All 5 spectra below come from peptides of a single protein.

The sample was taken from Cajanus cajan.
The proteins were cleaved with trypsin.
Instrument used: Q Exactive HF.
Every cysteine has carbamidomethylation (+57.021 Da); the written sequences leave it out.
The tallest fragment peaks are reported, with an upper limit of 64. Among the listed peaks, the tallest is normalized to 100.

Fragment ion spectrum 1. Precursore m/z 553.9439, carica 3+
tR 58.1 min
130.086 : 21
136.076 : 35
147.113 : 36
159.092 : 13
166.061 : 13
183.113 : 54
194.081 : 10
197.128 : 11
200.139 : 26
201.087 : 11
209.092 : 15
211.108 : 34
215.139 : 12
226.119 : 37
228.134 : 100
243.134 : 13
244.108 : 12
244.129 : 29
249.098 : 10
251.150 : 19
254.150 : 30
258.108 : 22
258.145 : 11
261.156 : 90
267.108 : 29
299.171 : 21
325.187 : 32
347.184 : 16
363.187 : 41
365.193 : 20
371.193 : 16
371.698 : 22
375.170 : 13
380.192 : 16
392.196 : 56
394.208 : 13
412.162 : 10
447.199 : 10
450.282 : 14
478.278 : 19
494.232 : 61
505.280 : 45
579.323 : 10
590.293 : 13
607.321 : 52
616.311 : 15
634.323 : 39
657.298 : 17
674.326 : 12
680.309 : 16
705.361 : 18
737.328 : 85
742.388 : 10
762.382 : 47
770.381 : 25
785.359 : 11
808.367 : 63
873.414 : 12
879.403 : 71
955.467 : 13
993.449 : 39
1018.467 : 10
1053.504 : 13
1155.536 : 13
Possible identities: {"LNIHEYQGAELMNK": 0.99}
Marked peaks: 228.134 b2, 261.156 y2, 392.196 y3, 607.321 b5, 762.382 y7, 505.280 y4, 634.323 y5, 147.113 y1, 136.076 imm. Y, 211.108 b2-17, 244.129 y2-17, 267.108 HE internal, 200.139 a2, 770.381 b6, 258.108 GAE internal, 130.086 y1-17, 365.193 NIH internal, 251.150 IH internal, 478.278 b4, 705.361 y6, 380.192 IHE internal, 371.193 GAEL internal, 616.311 y5-18, 450.282 a4, 590.293 b5-17, 243.134 EL internal, 375.170 y3-17, 1155.536 b10, 1053.504 y9, 955.467 b8, 215.139 EL-28 internal, 873.414 y8-17, 201.087 AE internal, 742.388 a6, 579.323 a5, 249.098 HE-18 internal

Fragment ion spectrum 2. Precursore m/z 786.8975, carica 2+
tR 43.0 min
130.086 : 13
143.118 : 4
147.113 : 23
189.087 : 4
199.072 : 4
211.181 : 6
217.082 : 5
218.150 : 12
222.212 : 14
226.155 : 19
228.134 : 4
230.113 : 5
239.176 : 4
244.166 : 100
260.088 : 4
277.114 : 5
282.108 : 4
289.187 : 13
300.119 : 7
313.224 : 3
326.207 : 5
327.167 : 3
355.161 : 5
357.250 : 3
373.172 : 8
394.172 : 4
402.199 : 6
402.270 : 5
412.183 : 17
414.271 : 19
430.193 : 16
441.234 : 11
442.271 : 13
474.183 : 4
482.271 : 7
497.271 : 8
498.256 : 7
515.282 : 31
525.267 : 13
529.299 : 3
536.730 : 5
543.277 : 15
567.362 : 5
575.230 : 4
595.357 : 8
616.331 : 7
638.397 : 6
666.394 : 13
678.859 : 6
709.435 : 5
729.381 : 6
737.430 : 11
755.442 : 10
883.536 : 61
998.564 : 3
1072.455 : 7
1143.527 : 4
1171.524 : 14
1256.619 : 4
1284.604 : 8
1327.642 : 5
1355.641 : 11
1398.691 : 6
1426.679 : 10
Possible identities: {"DTTQEDPREVIAAK": 0.99}
Marked peaks: 883.536 y8, 147.113 y1, 1171.524 b10, 130.086 y1-17, 442.271 y8(2+), 289.187 y3, 666.394 PREVIA internal, 218.150 y2, 1355.641 b12, 1426.679 b13, 1284.604 b11, 595.357 PREVI internal, 300.119 b3-18, 1072.455 b9, 482.271 PREV internal, 729.381 y13(2+), 1398.691 a13, 678.859 y12(2+), 1327.642 a12, 217.082 b2, 402.270 y4, 536.730 b9(2+), 189.087 a2, 474.183 TQED internal, 199.072 b2-18, 1143.527 a10, 575.230 b5, 998.564 y9

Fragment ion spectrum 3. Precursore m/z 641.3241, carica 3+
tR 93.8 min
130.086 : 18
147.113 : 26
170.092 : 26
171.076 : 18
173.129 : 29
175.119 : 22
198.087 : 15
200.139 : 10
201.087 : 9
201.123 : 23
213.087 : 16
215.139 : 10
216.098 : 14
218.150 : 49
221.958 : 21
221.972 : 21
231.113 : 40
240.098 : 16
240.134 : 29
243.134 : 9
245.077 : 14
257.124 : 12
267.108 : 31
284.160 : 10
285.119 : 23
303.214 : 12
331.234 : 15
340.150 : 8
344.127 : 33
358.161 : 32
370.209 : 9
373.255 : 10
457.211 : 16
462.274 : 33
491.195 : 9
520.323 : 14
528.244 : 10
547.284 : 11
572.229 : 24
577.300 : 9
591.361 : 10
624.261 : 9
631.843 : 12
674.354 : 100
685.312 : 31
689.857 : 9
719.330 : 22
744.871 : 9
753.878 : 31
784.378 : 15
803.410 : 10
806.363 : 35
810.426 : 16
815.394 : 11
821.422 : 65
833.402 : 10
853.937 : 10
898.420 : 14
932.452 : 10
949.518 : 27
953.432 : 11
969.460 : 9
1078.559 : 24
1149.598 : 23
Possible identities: {"GGTSIEDLAEKFPDMIAK": 0.99}
Marked peaks: 674.354 y6, 821.422 y7, 218.150 y2, 344.127 PDM internal, 462.274 y4, 358.161 IED internal, 753.878 y13(2+), 949.518 y8, 147.113 y1, 1078.559 y9, 1149.598 y10, 201.123 y2-17, 285.119 b4-18, 130.086 y1-17, 457.211 PDMI internal, 213.087 PD internal, 810.426 y14(2+), 331.234 y3, 198.087 b3-18, 245.077 ED internal, 216.098 b3, 631.843 y11(2+), 853.937 y15(2+), 200.139 y2-18, 803.410 y7-18, 215.139 IE-28 internal, 577.300 y5, 491.195 FPDM internal, 744.871 y13-18(2+), 243.134 IE internal, 201.087 AE internal, 340.150 IED-18 internal

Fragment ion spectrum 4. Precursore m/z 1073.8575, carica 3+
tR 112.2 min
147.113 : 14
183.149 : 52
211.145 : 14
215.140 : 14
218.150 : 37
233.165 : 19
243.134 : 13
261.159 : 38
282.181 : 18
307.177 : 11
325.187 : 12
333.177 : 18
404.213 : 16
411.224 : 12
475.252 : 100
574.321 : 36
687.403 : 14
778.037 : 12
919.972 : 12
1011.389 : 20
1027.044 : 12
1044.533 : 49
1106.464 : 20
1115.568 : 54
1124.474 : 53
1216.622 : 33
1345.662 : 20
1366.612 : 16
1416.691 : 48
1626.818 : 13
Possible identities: {"LFVDCDCTLLEINPIAETADNQLVAADAK": 0.99}
Marked peaks: 475.252 b4, 1115.568 y11, 1124.474 b9, 183.149 PI-28 internal, 1044.533 y10, 1416.691 y14, 261.159 b2, 218.150 y2, 574.321 y6, 1216.622 y12, 1106.464 b9-18, 1011.389 b8, 1345.662 y13, 233.165 a2, 282.181 PIA internal, 333.177 y3, 404.213 y4, 1366.612 b11, 687.403 y7, 147.113 y1, 215.140 TL internal, 211.145 PI internal, 243.134 LE internal, 1626.818 y16, 325.187 INP internal, 411.224 PIAE internal

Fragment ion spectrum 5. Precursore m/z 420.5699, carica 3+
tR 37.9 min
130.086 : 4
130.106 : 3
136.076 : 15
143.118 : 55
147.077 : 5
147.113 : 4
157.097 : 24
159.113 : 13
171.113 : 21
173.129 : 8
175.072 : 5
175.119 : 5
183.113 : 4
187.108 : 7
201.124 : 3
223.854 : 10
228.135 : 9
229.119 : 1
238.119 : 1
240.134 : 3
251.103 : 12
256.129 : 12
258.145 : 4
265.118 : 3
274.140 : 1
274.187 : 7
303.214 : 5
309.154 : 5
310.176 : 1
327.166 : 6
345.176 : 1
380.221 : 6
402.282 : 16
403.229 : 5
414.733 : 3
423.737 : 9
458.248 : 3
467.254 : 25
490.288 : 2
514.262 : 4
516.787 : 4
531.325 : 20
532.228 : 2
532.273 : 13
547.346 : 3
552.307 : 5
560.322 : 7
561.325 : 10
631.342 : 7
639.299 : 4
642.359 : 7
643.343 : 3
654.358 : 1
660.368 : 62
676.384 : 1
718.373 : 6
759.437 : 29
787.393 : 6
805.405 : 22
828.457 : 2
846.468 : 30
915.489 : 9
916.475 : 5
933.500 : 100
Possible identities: {"GVAVSSVEEVRK": 0.99}
Marked peaks: 933.500 y8, 660.368 y5, 143.118 VA-28 internal, 846.468 y7, 759.437 y6, 467.254 y8(2+), 157.097 b2, 171.113 VA internal, 531.325 y4, 402.282 y3, 159.113 VS-28 internal, 256.129 VSS-18 internal, 423.737 y7(2+), 228.135 b3, 915.489 y8-18, 642.359 y5-18, 187.108 VS internal, 380.221 y6(2+), 303.214 y2, 916.475 y8-17, 175.072 SS internal, 552.307 y10(2+), 147.077 SS-28 internal, 130.086 y1-17, 147.113 y1, 258.145 AVS internal, 516.787 y9(2+), 514.262 EEVR internal, 240.134 AVS-18 internal, 201.124 VE-28 internal, 643.343 y5-17, 414.733 y7-18(2+), 458.248 y8-18(2+), 828.457 y7-18, 229.119 VE internal, 345.176 AVSS internal, 274.140 VSS internal

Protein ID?
Succinate--CoA ligase [ADP-forming] subunit beta, mitochondrial (KK1_006815, A0A151U4C2).

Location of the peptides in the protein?
LNIHEYQGAELMNK (28-41), GVAVSSVEEVRK (49-60), GGTSIEDLAEKFPDMIAK (164-181), LFVDCDCTLLEINPIAETADNQLVAADAK (222-250), DTTQEDPREVIAAK (269-282).

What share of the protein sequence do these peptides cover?
87 of its 422 residues (21%).